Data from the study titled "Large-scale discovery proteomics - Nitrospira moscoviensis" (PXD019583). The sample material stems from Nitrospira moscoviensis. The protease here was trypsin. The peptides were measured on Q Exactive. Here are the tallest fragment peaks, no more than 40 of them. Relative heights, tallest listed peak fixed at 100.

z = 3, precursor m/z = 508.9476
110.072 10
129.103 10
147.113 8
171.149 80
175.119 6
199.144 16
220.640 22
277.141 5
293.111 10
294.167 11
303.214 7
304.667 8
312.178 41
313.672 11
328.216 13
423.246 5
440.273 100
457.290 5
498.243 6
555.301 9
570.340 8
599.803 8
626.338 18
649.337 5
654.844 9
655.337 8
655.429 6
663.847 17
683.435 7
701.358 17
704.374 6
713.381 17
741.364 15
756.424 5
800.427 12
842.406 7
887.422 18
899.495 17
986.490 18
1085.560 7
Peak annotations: 147.11: y1 +K, 303.21: y2 +R, 440.27: y3 +H, 220.64: y3²⁺, 555.30: y4 +D, 626.34: y5 +A, 313.67: y5²⁺, 741.36: y6 +D, 842.41: y7 +T, 663.85: y11²⁺, 713.38: y12²⁺ +V, 199.14: b2 +VV, 570.34: b5 +QRS, 899.50: b8 +LTD, 1085.56: b10 +AD, 129.10: y1-H2O, 423.25: y3-NH3, 304.67: y5-H2O²⁺, 654.84: y11-H2O²⁺, 655.34: y11-NH3²⁺, 704.37: y12-H2O²⁺, 171.15: a2, 294.17: int HR, 110.07: imm. H
ID: VVQRSLTDADHRK
Posterior probability: 0.99
Elemental formula: C63H109N23O21
Calculated mass: 1523.8168 Da
Matched intensity: 70%
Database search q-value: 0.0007
Neutral mass: 1523.821 Da
Residues the ladder does not order: Q3-S5